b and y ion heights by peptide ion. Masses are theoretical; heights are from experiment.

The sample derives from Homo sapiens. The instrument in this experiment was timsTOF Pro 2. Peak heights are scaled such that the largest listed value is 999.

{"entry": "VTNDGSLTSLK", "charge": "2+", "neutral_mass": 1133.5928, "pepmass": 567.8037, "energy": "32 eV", "mz": [315.166, 347.229, 448.277, 487.215, 561.361, 648.393, 705.414, 820.441, 934.484, 1035.532], "intensity": [303, 290, 999, 64, 187, 64, 290, 522, 271, 187], "ion": ["b3", "y3", "y4", "b5", "y5", "y6", "y7", "y8", "y9", "y10"]}

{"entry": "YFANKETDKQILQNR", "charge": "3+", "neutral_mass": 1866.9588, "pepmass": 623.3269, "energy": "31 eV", "mz": [289.162, 311.139, 382.176, 417.220, 450.275, 530.305, 549.267, 558.312, 613.296, 622.833, 624.314, 643.389, 669.838, 686.881, 743.902, 753.357, 771.447, 779.421, 790.409, 852.955, 854.404, 899.542, 969.431, 1014.569, 1097.526, 1115.617, 1244.659], "intensity": [218, 483, 540, 967, 338, 999, 669, 411, 387, 532, 443, 975, 814, 524, 508, 411, 725, 177, 193, 322, 201, 169, 330, 548, 354, 427, 379], "ion": ["y2", "b2", "b3", "y3", "y7(2+)", "y4", "b9(2+)", "y9(2+)", "b10(2+)", "y10(2+)", "b5", "y5", "b11(2+)", "y11(2+)", "y12(2+)", "b6", "y6", "y13(2+)", "b13(2+)", "y14(2+)", "b7", "y7", "b8", "y8", "b9", "y9", "y10"]}

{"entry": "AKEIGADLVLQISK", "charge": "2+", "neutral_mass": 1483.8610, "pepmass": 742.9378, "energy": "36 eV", "mz": [200.139, 234.145, 329.182, 347.229, 442.266, 475.287, 499.287, 570.325, 588.372, 685.352, 687.440, 798.436, 800.524, 897.504, 915.551, 986.588, 1010.588, 1043.609, 1138.647, 1156.694, 1251.731, 1285.736], "intensity": [653, 442, 999, 106, 730, 519, 596, 672, 509, 230, 115, 135, 96, 538, 624, 567, 106, 519, 653, 221, 106, 538], "ion": ["b2", "y2", "b3", "y3", "b4", "y4", "b5", "b6", "y5", "b7", "y6", "b8", "y7", "b9", "y8", "y9", "b10", "y10", "b11", "y11", "b12", "y12"]}

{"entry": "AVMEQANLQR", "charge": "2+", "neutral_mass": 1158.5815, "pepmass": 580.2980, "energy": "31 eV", "mz": [416.262, 601.342, 729.400, 858.443, 989.483], "intensity": [256, 743, 307, 256, 999], "ion": ["y3", "y5", "y6", "y7", "y8"]}

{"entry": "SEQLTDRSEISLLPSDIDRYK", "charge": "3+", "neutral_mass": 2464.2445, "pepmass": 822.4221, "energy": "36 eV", "mz": [459.220, 497.254, 523.741, 553.796, 580.283, 623.799, 680.341, 809.415, 830.400, 896.447, 896.484, 993.500, 1046.475, 1106.584, 1159.559, 1246.591, 1359.675, 1472.759], "intensity": [285, 956, 400, 956, 557, 699, 999, 485, 514, 143, 300, 814, 471, 157, 414, 828, 143, 599], "ion": ["b8(2+)", "y8(2+)", "b9(2+)", "y9(2+)", "b10(2+)", "b11(2+)", "b12(2+)", "y6", "b7", "y7", "y15(2+)", "y8", "b9", "y9", "b10", "b11", "b12", "b13"]}